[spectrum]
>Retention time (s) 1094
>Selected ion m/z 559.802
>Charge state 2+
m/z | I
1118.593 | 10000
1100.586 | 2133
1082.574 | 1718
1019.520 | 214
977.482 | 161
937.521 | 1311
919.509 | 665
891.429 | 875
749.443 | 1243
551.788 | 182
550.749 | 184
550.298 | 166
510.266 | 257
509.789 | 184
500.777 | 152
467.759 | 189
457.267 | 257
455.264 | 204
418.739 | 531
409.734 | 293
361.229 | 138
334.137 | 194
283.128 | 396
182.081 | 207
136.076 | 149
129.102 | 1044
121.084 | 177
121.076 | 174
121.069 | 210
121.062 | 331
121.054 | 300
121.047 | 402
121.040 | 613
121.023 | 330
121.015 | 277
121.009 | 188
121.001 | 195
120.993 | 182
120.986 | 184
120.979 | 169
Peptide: VKDRIHSTY
Match confidence: very strong, 99%
PTMs: none | Calculated monoisotopic mass: 1117.5880 Da | Matched intensity: 60% | Bond coverage: 5 of 8 | Species: Homo sapiens | Observed mass: 1117.589 Da | Order taken from the database: D3-H6
Labelled peaks:
  182.081 y1
  283.128 y2
  891.429 y7
  1019.520 y8
  510.266 y8++
  749.443 b6
  418.739 b7++
  937.521 b8
  409.734 b7-H2O++
  919.509 b8-H2O
  1118.593 parent
  136.076 Y immonium

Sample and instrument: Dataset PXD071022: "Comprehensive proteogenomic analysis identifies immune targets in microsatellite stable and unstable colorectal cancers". Sample origin: Homo sapiens. Sample details: material: primary tumor tissue (colon); clinical group: colorectal adenocarcinoma; extract: HLA class I peptides (W6/32 immunoprecipitation). Protease digestion: not performed. Instrument for these spectra: Orbitrap Ascend.